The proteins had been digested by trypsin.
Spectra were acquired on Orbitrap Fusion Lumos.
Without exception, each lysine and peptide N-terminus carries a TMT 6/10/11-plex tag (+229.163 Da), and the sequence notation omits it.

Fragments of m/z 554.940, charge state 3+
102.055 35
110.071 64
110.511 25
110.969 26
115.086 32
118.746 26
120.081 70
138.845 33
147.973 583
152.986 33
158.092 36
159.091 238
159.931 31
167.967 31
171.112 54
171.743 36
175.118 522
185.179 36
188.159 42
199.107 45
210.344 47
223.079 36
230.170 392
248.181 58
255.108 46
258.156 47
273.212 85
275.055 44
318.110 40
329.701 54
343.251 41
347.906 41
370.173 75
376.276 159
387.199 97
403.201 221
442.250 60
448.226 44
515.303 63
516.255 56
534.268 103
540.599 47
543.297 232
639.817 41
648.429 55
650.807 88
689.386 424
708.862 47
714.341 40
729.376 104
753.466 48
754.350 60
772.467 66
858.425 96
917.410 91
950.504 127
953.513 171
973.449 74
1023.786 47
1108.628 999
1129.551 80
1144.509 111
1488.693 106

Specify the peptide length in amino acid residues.
11 residues in total.

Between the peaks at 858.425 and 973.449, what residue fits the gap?
The observed gap, 115.024, agrees with the residue mass of aspartate (D), 115.027.

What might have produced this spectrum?
- DPTWEDRFPDR (99%)

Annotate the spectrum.
immonium E (102.055) | immonium F (120.081) | y1-NH3 (158.092) | immonium W (159.091) | y1 (175.118) | whole tag (230.170) | y3-NH3 (370.173) | y3 (387.199) | y6 2+ (403.201) | b2 (442.250) | a3 (515.303) | y4-H2O (516.255) | y4 (534.268) | b3 (543.297) | y10-H2O 2+ (650.807) | b4 (729.376) | b5 (858.425) | y7-NH3 (917.410) | b6 (973.449) | b7 (1129.551) | b10 (1488.693)

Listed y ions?
y1, y3, y4 and y6.

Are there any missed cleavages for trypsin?
Total missed: 1 (after R7).

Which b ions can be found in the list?
b2, b3, b4, b5, b6, b7 and b10.